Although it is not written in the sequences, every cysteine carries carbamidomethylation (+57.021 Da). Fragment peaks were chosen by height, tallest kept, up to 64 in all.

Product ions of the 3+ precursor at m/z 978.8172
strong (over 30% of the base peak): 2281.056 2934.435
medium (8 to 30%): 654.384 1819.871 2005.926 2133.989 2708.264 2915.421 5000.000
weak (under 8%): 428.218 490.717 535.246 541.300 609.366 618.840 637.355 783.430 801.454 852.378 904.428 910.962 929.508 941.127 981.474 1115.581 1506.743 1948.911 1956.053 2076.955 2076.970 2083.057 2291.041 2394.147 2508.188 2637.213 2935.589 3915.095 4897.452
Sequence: ILAENIFGAGEPSEPTKTVQTTDSDASR
ID confidence: 0.99
Formula: C124H200N34O48
Calculated monoisotopic mass: 2933.4254 Da
Error: +1.5 ppm
Order not fixed by the main ion series: P12-E14, P15-V19, T21-D23, S24-R28
What each peak is:
2934.44,precursor
2281.06,y22
2133.99,y21
2708.26,y26
654.38,b6
1819.87,y17
2005.93,y19
541.30,b5
2508.19,y24
1506.74,y14
2076.97,y20
2637.21,y25
801.45,b7
2394.15,y23
929.51,b9
1948.91,y18
637.36,b6-NH3
2083.06,b20
852.38,y8
783.43,b7-H2O
1115.58,b11
941.13,y27³⁺
535.25,y5
490.72,y9²⁺
428.22,LAEN internal

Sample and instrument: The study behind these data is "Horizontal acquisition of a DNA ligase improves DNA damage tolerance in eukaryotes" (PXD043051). The origin of the sample is Adineta vaga. Sample conditions: material: whole animal soluble protein extract. Proteolytic enzyme: trypsin. Measurements were performed with timsTOF Pro as the instrument.